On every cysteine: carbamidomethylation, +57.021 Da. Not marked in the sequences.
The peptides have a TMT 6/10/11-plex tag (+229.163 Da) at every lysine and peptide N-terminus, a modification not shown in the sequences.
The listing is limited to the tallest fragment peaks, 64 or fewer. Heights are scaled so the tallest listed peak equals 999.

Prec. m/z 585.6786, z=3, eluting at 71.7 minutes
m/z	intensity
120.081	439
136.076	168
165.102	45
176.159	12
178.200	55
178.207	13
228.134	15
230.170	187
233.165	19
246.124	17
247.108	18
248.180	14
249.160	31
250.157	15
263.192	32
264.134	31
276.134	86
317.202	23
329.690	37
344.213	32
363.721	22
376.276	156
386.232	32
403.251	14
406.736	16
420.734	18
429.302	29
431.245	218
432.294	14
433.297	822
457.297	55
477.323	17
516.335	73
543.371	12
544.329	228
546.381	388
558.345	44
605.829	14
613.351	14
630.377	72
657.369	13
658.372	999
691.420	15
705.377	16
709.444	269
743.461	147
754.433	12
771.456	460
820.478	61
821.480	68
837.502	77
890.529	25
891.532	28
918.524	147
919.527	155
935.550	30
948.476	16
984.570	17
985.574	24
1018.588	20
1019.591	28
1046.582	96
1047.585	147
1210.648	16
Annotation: 376.276 [y1], 433.297 [y2], 546.381 [y3], 709.444 [y4], 837.502 [y5], 984.570 [y6], 317.202 [b1], 431.245 [b2], 544.329 [b3], 658.372 [b4], 771.456 [b5], 918.524 [b6], 1046.582 [b7], 820.478 [y5-NH3], 754.433 [b5-NH3], 403.251 [a2], 516.335 [a3], 630.377 [a4], 743.461 [a5], 890.529 [a6], 1018.588 [a7], 228.134 [int NL], 276.134 [int FQ], 120.081 [Imm-F], 136.076 [Imm-Y], 230.170 [whole tag], 891.532 [a6 M+1], 919.527 [b6 M+1]
Proposed peptide: SNLNIFQYIGK 99%
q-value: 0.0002; Protein's organism: Mus musculus; Precursor neutral mass: 1754.014 Da; Residues the ladder does not order: none

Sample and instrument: organism=Mus musculus. For digestion, trypsin was used. Mass spectrometer Orbitrap Fusion Lumos, fragmentation HCD.